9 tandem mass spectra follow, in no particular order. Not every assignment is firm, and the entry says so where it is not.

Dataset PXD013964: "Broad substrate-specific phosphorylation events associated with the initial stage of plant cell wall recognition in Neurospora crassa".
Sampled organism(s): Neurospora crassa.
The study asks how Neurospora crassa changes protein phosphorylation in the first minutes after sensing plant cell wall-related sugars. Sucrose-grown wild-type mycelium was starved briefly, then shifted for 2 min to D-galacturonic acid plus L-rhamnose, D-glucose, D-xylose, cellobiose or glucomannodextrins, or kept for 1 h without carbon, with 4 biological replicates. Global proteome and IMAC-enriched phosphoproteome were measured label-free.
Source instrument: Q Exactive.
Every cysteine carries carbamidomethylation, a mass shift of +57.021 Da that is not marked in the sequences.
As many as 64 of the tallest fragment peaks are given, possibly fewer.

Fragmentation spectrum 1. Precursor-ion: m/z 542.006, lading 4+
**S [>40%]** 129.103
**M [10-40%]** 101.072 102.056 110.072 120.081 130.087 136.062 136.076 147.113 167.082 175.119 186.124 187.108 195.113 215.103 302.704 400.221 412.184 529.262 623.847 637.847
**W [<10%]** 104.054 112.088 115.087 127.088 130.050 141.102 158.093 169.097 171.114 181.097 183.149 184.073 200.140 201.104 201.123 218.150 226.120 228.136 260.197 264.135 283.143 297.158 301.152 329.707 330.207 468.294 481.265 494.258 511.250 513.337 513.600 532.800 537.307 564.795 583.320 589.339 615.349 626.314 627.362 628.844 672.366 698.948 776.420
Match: GKDVEPPS[+79.9663]PTAS[+79.9663]KKDAHIK (65%) or GKDVEPPS[+79.9663]PT[+79.9663]ASKKDAHIK (30%)
Peak identities (best match): 102.056 -> Imm-E, 110.072 -> Imm-H, 129.103 -> y1-H2O, 130.087 -> y1-NH3, 147.113 -> y1, 169.097 -> b2-NH3, 186.124 -> b2, 195.113 -> y5^3+, 260.197 -> y2, 283.143 -> b3-H2O, 301.152 -> b3, 400.221 -> b4, 468.294 -> y4, 511.250 -> b5-H2O, 529.262 -> b5, 583.320 -> y5, 589.339 -> y11-H3PO4^2+, 626.314 -> b6

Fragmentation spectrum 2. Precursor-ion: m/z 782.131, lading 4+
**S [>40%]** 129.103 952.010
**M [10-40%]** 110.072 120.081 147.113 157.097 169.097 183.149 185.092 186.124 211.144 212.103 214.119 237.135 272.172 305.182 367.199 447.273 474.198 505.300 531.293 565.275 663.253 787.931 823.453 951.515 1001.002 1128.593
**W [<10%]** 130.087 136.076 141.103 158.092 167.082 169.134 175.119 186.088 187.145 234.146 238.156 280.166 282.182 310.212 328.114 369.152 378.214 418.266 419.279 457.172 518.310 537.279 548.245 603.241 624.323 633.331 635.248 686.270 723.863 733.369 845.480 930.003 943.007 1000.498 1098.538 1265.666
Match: not identified

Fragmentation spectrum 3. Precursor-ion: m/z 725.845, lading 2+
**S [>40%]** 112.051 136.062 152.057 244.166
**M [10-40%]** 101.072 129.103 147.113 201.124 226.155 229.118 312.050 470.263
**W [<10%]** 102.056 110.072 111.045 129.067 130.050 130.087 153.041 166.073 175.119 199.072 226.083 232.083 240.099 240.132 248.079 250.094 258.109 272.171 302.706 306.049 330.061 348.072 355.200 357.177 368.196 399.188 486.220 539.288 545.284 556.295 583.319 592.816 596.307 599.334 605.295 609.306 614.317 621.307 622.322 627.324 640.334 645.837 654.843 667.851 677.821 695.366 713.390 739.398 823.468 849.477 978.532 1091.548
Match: VEQEKVTS[+79.9663]PEPK (90%) or VEQEKVT[+79.9663]SPEPK (5%)
Modifications: phosphorylation on S8; Calculated mass: 1449.6752 Da; Intensity explained: 33%
Peak identities (best match): 101.072 -> Imm-Q, 102.056 -> Imm-E, 129.103 -> y1-H2O, 130.087 -> y1-NH3, 147.113 -> y1, 201.124 -> a2, 226.155 -> y2-H2O, 229.118 -> b2, 244.166 -> y2, 355.200 -> y3-H2O, 357.177 -> b3, 470.263 -> y4, 486.220 -> b4, 539.288 -> y5-H3PO4, 596.307 -> b5-H2O, 614.317 -> b5, 627.324 -> y11-H3PO4^2+, 640.334 -> y6-H3PO4, 713.390 -> b6, 739.398 -> y7-H3PO4

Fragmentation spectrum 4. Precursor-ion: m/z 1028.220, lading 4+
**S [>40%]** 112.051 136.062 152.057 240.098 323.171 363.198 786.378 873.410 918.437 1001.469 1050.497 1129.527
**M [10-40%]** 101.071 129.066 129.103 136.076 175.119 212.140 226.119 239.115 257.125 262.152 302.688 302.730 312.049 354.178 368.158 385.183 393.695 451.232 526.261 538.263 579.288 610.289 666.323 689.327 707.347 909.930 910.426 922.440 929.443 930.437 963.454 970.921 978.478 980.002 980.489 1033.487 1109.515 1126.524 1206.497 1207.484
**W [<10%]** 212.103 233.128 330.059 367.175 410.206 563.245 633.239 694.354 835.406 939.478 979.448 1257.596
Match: unidentified

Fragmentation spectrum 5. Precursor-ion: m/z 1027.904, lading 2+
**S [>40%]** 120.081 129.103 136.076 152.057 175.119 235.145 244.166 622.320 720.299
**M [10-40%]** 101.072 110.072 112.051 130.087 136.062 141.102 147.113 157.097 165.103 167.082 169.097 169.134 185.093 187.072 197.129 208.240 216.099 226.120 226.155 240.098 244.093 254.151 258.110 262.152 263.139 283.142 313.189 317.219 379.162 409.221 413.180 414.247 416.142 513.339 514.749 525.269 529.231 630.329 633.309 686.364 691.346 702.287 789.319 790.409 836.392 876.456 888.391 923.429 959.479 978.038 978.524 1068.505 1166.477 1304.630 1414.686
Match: YVGDENIYDVS[+79.9663]PPDS[+79.9663]PK (99%)
Modifications: phosphorylation on S11 and phosphorylation on S15; Calculated mass: 2053.7959 Da; Intensity explained: 38%
Peak identities: 129.103 -> y1-H2O, 130.087 -> y1-NH3, 136.076 -> Imm-Y, 147.113 -> y1, 226.155 -> y2-H2O, 235.145 -> a2, 244.166 -> y2, 263.139 -> b2, 313.189 -> y3-H3PO4, 416.142 -> internal-GDEN, 525.269 -> y5-H3PO4, 622.320 -> y6-H3PO4, 702.287 -> y6-H2O, 720.299 -> y6, 789.319 -> y7-H3PO4, 888.391 -> y8-H3PO4, 1166.477 -> y10-H3PO4

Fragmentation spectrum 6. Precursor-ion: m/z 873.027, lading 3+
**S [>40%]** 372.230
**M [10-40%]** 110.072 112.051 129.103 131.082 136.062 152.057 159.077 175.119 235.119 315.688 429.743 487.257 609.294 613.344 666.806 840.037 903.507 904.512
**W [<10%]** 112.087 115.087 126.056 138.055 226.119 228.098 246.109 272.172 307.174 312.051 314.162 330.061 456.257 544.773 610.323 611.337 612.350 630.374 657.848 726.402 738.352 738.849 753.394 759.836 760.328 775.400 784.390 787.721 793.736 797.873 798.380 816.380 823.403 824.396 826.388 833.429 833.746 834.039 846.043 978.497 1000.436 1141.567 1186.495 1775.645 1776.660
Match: SASAEVRDS[+79.9663]DADDEDDDLPTTRR at M+1 (90%) or SAS[+79.9663]AEVRDSDADDEDDDLPTTRR at M+1 (5%)
Modifications: phosphorylation on S9; Calculated mass: 2615.0620 Da; Intensity explained: 54%
Peak identities (best match): 112.087 -> Imm-R-NH3, 131.082 -> a2, 159.077 -> b2, 175.119 -> y1, 228.098 -> b3-H2O, 246.109 -> b3, 307.174 -> y5-NH3^2+, 315.688 -> y5^2+, 372.230 -> y6^2+, 429.743 -> y7^2+, 456.257 -> internal-AEVR, 487.257 -> y8^2+, 544.773 -> y9^2+, 609.294 -> y10^2+, 613.344 -> y5-NH3, 630.374 -> y5, 666.806 -> y11^2+, 759.836 -> y13^2+, 760.328 -> y13^2+ iso1, 798.380 -> b8-H2O, 816.380 -> b8, 840.037 -> p-H3PO4^3+, 1000.436 -> b10-H3PO4, 1186.495 -> b12-H3PO4, 1775.645 -> b17-H3PO4, 1776.660 -> b17-H3PO4 iso1

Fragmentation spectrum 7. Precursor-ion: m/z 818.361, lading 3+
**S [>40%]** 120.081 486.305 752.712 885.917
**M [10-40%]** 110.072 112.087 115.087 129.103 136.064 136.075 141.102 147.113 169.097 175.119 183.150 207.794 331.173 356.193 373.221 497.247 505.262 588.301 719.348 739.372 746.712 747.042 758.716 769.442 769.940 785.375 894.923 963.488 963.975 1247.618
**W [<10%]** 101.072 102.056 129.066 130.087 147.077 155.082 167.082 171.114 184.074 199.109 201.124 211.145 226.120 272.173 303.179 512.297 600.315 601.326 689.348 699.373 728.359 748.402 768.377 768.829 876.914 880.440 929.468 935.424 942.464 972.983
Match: unidentified

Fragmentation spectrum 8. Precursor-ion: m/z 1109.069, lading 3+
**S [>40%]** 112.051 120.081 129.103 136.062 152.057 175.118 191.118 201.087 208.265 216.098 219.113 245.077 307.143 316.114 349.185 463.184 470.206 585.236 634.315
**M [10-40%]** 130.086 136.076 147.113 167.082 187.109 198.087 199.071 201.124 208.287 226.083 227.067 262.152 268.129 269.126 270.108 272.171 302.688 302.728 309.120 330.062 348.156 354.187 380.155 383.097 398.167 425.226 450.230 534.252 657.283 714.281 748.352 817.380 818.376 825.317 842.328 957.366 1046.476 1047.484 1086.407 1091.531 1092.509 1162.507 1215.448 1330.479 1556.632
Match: unknown

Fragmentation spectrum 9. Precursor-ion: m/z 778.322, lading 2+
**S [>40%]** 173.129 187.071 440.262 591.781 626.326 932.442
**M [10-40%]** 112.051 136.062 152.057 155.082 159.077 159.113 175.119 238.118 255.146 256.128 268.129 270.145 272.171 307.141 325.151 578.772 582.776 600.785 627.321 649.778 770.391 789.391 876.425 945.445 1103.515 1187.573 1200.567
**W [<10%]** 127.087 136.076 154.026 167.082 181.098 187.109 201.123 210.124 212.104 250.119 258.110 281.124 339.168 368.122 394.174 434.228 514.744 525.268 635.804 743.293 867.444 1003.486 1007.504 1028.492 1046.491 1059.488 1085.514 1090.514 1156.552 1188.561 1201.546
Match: DAAPGTS[+79.9663]SYGEPAPR (90%) or DAAPGT[+79.9663]SSYGEPAPR (10%)
Modifications: phosphorylation on S7; Calculated mass: 1554.6352 Da; Intensity explained: 51%
Peak identities (best match): 127.087 -> internal-PG-CO, 136.076 -> Imm-Y, 155.082 -> internal-PG, 159.077 -> a2, 175.119 -> y1, 187.071 -> b2, 238.118 -> internal-PGT-H2O, 255.146 -> y2-NH3, 256.128 -> internal-PGT, 258.110 -> b3, 272.171 -> y2, 394.174 -> b5-H2O, 440.262 -> y4, 600.785 -> y12-H3PO4^2+, 626.326 -> y6, 627.321 -> y6 iso1, 649.778 -> y12^2+, 789.391 -> y7, 876.425 -> y8, 945.445 -> y9-H3PO4, 1046.491 -> y10-H3PO4, 1103.515 -> y11-H3PO4, 1200.567 -> y12-H3PO4